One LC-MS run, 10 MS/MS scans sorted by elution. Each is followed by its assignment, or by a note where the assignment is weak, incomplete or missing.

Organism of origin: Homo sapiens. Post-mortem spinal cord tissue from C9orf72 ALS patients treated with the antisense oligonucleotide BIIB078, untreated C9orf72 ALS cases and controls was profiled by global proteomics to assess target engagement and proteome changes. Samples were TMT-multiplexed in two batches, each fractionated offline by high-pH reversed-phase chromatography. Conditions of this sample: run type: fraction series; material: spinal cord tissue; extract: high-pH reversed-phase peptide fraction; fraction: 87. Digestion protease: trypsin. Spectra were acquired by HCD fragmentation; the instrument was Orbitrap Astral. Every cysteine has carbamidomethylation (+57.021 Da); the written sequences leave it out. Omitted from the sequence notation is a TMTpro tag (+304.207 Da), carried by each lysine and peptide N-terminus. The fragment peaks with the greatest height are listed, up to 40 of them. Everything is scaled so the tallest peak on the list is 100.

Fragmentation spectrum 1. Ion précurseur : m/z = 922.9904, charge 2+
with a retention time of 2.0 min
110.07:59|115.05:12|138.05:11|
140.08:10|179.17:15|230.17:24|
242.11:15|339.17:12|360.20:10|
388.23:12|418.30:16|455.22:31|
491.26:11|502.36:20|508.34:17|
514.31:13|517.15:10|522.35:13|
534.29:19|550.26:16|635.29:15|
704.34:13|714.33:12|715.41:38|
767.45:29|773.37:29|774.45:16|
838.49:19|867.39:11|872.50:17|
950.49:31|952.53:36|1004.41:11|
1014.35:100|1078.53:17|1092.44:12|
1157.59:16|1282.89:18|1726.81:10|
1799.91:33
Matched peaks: y2+ at 508.34 | y5+ at 767.45 | y6+ at 838.49 | y8+ at 952.53 | b9+ at 1078.53
Best match: GGNLCSGGASTAGK (prob. 90%)

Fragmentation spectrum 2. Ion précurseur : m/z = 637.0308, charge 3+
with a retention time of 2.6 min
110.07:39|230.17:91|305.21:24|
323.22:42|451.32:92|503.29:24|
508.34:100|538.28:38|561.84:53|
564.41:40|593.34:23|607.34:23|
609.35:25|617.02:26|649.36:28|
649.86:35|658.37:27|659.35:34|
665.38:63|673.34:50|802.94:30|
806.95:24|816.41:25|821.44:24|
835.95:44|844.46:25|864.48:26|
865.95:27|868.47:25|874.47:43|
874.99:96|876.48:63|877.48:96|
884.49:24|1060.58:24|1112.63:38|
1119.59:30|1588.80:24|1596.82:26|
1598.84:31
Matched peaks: y1+ at 451.32 | y2+ at 564.41 | b10++ at 673.34 | y8-NH3+ at 1119.59 | b6-NH3+ at 884.49 | tag ion at 305.21
Best match: QRPSGAMPSEIK (prob. 60%)

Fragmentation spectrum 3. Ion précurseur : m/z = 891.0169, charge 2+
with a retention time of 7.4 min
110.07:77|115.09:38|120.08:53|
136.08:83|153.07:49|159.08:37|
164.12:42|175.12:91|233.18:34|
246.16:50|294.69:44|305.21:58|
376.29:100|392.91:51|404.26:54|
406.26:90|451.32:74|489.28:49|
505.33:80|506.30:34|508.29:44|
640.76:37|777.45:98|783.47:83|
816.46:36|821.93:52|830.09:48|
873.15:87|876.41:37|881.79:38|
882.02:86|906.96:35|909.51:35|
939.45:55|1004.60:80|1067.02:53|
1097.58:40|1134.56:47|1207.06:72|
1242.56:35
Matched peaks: y1+ at 451.32 | y4+ at 777.45 | b2+ at 505.33 | b7+ at 1004.60 | a1+ at 376.29 | precursor-H2O++ at 882.02 | tag ion at 305.21
Best match: VTISGLEPDNK (prob. 90%)

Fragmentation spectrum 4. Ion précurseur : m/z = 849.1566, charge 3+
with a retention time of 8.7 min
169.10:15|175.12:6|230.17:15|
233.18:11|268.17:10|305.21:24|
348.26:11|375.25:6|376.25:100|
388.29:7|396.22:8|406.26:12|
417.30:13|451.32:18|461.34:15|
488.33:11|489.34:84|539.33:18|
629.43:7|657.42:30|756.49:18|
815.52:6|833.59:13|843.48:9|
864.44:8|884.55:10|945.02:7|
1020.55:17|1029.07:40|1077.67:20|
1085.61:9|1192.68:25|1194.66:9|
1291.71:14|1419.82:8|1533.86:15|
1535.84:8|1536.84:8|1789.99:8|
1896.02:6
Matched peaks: y1+ at 451.32 | y4+ at 833.59 | y4++ at 417.30 | y6+ at 1077.67 | y6++ at 539.33 | y9+ at 1419.82 | y10+ at 1533.86 | y12+ at 1789.99 | y13++ at 945.02 | y15++ at 1029.07 | y16++ at 1085.61 | b1+ at 376.25 | b2+ at 489.34 | b4+ at 657.42 | b5+ at 756.49 | b6+ at 884.55 | y15-NH3++ at 1020.55 | a1+ at 348.26 | a2+ at 461.34 | a4+ at 629.43 | precursor-NH3+++ at 843.48 | int(PA) at 169.10 | int(PAV) at 268.17 | int(PAVQ) at 396.22 | tag ion at 305.21
Best match: ALPAVQQNNLDEDLIRK (prob. 99%)

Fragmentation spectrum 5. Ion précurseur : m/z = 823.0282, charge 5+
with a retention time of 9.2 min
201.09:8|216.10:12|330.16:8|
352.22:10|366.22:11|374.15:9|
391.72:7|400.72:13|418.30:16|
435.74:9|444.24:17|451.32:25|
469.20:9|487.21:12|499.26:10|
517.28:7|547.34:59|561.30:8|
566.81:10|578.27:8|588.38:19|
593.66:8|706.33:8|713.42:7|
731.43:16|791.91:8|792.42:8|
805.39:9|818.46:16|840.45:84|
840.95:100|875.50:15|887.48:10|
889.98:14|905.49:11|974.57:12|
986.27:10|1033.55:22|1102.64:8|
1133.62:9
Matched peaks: y1+ at 451.32 | y2+ at 588.38 | y4+ at 875.50 | y5+ at 974.57 | y6+ at 1102.64 | y11++ at 791.91 | y12++ at 840.45 | y13++ at 889.98 | y13+++ at 593.66 | b1+ at 418.30 | b2+ at 547.34 | b4+ at 731.43 | b5+ at 818.46 | b6+ at 905.49 | b7+ at 1033.55 | b4-H2O+ at 713.42 | b6-H2O+ at 887.48 | int(AE) at 201.09 | int(SQ) at 216.10 | int(TLD) at 330.16 | int(NCV) at 374.15 | int(PSSSQ) at 487.21 | int(PGQSHA) at 578.27 | y11++ iso1 at 792.42 | y12++ iso1 at 840.95
Best match: IEPSSSQVAEGQTLDLNCVVPGQSHAQVTWHK (prob. 90%)

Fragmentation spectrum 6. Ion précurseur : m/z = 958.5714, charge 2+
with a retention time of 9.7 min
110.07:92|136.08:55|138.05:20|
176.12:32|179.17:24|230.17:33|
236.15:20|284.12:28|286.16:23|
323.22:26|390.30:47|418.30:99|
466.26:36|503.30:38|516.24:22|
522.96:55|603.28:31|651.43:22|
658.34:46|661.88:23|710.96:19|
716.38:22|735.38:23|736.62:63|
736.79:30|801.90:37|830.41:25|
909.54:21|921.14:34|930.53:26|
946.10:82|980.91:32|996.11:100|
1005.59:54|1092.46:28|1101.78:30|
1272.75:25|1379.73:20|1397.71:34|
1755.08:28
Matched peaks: y3+ at 651.43 | y7+ at 1005.59 | y7++ at 503.30 | y10+ at 1272.75 | b1+ at 418.30 | a1+ at 390.30
Best match: LPEGPLPEGASLK (prob. 90%)

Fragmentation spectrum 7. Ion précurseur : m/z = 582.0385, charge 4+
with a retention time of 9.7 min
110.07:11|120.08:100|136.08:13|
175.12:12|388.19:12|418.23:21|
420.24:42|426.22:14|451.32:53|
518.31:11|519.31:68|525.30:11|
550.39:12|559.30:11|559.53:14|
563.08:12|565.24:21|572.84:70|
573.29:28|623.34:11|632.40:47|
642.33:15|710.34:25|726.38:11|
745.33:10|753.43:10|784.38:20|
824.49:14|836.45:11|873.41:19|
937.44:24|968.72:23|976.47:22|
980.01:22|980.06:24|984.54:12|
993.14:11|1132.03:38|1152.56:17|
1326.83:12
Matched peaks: y1+ at 175.12 | y3+ at 426.22 | y4+ at 573.29 | y5+ at 710.34 | y6+ at 873.41 | y11++ at 745.33 | b1+ at 420.24 | b2+ at 519.31 | b3+ at 632.40 | imm. H at 110.07 | imm. F at 120.08 | imm. Y at 136.08
Best match: DVLFGNMEEIYHFHNR (prob. 99%)

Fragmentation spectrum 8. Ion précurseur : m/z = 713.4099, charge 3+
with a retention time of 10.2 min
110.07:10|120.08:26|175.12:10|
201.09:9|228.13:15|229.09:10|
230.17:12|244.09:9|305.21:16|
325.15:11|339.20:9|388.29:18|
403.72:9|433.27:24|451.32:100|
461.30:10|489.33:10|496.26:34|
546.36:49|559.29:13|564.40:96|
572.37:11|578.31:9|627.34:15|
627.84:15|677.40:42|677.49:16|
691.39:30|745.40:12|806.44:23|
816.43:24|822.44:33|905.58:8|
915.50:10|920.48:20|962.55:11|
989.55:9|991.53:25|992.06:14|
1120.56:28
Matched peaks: y1+ at 451.32 | y2+ at 564.40 | y3+ at 677.49 | y5+ at 905.58 | b1+ at 433.27 | b2+ at 546.36 | b3+ at 677.40 | b4+ at 806.44 | b5+ at 920.48 | b6+ at 991.53 | b7+ at 1120.56 | int(AE) at 201.09 | int(IN) at 228.13 | int(NN) at 229.09 | int(EN) at 244.09 | tag ion at 305.21
Best match: QIMENAEINNIIK (prob. 99%)

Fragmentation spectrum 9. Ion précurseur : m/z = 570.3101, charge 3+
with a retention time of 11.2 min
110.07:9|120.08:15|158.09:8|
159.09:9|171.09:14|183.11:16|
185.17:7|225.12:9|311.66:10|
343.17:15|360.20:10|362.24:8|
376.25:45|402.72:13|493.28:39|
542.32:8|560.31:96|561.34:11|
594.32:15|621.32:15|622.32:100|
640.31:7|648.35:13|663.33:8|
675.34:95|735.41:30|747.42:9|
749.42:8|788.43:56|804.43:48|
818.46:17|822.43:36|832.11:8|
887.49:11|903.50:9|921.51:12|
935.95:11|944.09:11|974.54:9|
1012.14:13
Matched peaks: y3+ at 360.20 | y5+ at 560.31 | y6+ at 675.34 | y7+ at 788.43 | y8+ at 887.49 | y9+ at 974.54 | b1+ at 362.24 | b2+ at 493.28 | b3+ at 622.32 | b4+ at 735.41 | b5+ at 822.43 | b6+ at 921.51 | y1-NH3+ at 158.09 | y3-NH3+ at 343.17 | b5-H2O+ at 804.43 | b6-H2O+ at 903.50 | a3+ at 594.32
Best match: GMELSVLDSLNAR (prob. 99%)

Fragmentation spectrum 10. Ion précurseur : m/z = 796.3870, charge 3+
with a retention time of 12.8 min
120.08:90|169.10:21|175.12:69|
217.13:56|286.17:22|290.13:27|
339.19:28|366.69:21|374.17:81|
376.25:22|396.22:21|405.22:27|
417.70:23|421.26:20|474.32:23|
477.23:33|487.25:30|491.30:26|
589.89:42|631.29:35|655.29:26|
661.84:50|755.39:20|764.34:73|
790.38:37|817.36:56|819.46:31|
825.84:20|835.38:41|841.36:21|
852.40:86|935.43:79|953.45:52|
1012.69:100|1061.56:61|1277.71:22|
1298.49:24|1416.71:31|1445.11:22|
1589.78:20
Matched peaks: y1+ at 175.12 | y6+ at 764.34 | y7+ at 835.38 | y9+ at 1061.56 | b1+ at 491.30 | b4+ at 852.40 | b5+ at 953.45 | y7-H2O+ at 817.36 | y12-H2O+ at 1416.71 | b5-H2O+ at 935.43 | precursor-H2O+++ at 790.38 | int(PFE) at 374.17 | int(PFEL) at 487.25 | imm. F at 120.08
Best match: WCSNTPFELIATEETER (prob. 90%)